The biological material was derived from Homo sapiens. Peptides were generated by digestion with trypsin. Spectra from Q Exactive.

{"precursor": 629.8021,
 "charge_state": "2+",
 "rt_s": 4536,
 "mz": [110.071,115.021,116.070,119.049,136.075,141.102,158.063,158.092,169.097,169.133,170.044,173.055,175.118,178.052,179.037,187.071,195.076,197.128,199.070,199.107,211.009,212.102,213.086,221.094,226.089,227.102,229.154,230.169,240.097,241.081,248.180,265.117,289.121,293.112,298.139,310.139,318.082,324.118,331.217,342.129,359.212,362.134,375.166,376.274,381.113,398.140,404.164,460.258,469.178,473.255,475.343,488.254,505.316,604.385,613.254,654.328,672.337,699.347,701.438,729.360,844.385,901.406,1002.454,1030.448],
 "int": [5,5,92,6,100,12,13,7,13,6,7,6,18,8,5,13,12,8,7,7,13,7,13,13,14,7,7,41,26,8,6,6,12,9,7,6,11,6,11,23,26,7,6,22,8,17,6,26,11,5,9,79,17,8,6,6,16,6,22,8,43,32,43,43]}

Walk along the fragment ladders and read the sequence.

Given a precursor m/z of 629.8021 and a charge of 2+, the neutral mass equals 1257.590 Da.

The b ladder begins at 1.007 (a proton) and is read from the N-terminus:
b1 359.212: +358.205 = E with the terminal +229.16
b2 488.254: +129.042 = E
b4 672.337: +184.083 = possibly P + S (order not shown)
b5 729.360: +57.023 = G
b6 844.385: +115.025 = D
b7 901.406: +57.021 = G
b8 1030.448: +129.042 = E
MH+ less water exceeds the last b ion by 210.14, corresponding to possibly L/I + P (order not shown)

The steps fix [TMT6plex]-EE<184.083>GDGE<210.14>, where a mass stands for residues that they leave open.

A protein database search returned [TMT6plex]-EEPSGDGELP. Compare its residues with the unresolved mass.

184.083 = PS (calculated 184.085)
210.14 = LP (calculated 210.137)
Its calculated mass is 1257.593 Da, and the precursor gives 1257.590.

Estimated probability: 99%
Annotated peaks: {"116.070": "y1+", "229.154": "y2+", "230.169": "whole tag", "331.217": "a1+", "359.212": "b1+", "460.258": "a2+", "488.254": "b2+", "654.328": "b4-H2O+", "672.337": "b4+", "729.360": "b5+", "844.385": "b6+", "901.406": "b7+", "1002.454": "a8+", "1030.448": "b8+"}